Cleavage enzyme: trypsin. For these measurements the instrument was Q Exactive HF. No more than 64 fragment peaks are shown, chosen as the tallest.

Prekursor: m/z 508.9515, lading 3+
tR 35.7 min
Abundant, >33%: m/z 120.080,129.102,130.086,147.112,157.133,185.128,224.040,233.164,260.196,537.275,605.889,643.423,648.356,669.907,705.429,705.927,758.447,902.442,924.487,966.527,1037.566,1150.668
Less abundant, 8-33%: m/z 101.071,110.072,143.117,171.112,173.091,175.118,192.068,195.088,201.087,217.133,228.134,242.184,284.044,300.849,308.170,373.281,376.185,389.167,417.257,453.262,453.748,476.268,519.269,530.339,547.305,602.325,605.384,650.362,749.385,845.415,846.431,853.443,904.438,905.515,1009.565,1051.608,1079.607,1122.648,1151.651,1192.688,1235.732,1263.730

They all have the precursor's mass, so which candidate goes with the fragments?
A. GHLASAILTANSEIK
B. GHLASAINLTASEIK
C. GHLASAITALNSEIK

B = GHLASAINLTASEIK. Matched b and y ions stand at 7 for A, 9 for B and 7 for C.

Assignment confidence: firm
Assigned peaks:
  147.112 y1
  260.196 y2
  476.268 y4
  547.305 y5
  648.356 y6
  195.088 b2
  308.170 b3
  537.275 b6
  650.362 b7
  129.102 y1-18
  130.086 y1-17
  242.184 y2-18
  519.269 b6-18
  389.167 int(TASE)
  110.072 imm H